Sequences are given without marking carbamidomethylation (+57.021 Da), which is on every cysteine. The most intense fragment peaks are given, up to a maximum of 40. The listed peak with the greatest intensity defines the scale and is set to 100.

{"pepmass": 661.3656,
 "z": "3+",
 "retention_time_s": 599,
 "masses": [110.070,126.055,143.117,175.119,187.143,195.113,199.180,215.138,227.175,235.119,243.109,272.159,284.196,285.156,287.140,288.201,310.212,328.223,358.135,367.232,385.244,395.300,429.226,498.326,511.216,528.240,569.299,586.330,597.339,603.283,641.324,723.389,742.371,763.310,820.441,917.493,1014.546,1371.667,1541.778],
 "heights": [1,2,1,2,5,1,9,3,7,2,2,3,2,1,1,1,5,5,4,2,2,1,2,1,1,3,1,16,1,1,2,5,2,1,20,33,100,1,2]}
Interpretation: ILTLGLNQDPPPHPSNLR, 0.99
Mods: none
Chemical formula: C88H144N26O26
Bonds covered: 12 of 17
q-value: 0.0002
Peaks accounted for: 110.070 is imm H; 175.119 is y1; 187.143 is int. LT-CO; 195.113 is int. PP; 199.180 is a2; 215.138 is int. LT; 227.175 is b2; 235.119 is int. PH; 243.109 is int. NQ; 272.159 is int. TLG; 284.196 is int. LGL; 285.156 is y5-NH3²⁺; 288.201 is y2; 310.212 is b3-H2O; 328.223 is b3; 358.135 is int. NQD; 385.244 is int. LTLG; 429.226 is int. PPPH; 498.326 is b5; 569.299 is y5-NH3; 586.330 is y5; 723.389 is y6; 820.441 is y7; 917.493 is y8; 1014.546 is y9; 1371.667 is y12; 1541.778 is y14

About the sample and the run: Digested with trypsin. Run on Orbitrap Fusion Lumos.